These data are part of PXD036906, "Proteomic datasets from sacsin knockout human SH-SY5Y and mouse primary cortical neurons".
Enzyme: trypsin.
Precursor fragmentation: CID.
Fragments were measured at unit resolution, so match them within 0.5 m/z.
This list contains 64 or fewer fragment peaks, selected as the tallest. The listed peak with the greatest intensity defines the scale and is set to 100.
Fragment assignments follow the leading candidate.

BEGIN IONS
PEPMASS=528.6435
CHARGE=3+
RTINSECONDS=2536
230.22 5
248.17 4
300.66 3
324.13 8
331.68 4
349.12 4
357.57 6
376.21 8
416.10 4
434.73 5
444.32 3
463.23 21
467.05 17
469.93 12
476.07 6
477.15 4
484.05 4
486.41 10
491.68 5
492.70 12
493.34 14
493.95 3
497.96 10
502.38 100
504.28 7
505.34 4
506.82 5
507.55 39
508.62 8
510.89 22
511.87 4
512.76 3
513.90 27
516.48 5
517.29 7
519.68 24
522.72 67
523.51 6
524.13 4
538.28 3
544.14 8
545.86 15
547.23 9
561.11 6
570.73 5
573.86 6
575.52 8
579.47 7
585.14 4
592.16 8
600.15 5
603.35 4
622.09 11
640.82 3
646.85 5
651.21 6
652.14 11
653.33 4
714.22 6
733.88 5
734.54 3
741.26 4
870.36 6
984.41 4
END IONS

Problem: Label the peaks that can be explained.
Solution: y_1 (376.21), b_2 (444.32), y_2 (463.23), y_6-H2O^2+ (469.93), b_7^2+ (492.70), precursor-H2O^3+ (522.72), b_7 (984.41)

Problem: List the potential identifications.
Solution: [+229.1629]-VDLALENHSK[+229.1629], probability 98%

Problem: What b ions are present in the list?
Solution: b2 and b7.

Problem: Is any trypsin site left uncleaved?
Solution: None present.

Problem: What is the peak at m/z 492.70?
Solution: m/z 492.70 = b_7^2+; the first 7 residues (VDLALEN), charge 2+.